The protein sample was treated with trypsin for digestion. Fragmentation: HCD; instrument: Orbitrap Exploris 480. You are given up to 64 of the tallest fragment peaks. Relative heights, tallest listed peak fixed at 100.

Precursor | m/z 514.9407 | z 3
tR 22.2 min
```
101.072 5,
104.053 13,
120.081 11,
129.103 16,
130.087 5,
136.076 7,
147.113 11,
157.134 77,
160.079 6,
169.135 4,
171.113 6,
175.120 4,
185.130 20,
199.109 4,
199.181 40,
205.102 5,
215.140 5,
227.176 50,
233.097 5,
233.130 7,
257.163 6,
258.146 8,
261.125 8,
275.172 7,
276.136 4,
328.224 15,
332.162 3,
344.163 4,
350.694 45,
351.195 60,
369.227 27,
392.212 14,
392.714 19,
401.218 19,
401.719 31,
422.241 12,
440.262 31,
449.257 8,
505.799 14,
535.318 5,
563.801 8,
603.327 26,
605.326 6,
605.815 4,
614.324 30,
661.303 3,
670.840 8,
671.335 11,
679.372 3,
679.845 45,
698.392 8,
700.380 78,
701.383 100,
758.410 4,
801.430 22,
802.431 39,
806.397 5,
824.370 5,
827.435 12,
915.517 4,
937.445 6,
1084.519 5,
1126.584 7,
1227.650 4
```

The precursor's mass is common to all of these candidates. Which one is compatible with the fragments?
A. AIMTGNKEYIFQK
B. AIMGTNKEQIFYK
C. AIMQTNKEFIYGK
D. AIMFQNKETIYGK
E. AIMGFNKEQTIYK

Option A. How many b and y ions match? 12 for A, 7 for B, 5 for C, 5 for D and 5 for E.

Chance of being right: 99%
Annotated peaks:
101.072: imm(Q)
104.053: imm(M)
120.081: imm(F)
129.103: y1-H2O
130.087: y1-NH3
136.076: imm(Y)
147.113: y1
157.134: a2
185.130: b2
257.163: y2-H2O
258.146: y2-NH3
275.172: y2
401.218: int TGNK
422.241: y3
535.318: y4
563.801: y9++
605.326: y10-H2O++
605.815: y10-NH3++
614.324: y10++
670.840: y11-H2O++
671.335: y11-NH3++
679.845: y11++
698.392: y5
827.435: y6
1126.584: y9
1227.650: y10
Looks chimeric with: LLTPYAPPR/2 at m/z 514.30, with y1 175.120, b2 227.176, b3 328.224, y3 369.227, y4 440.262, y5 603.327, y6 700.380, y7 801.430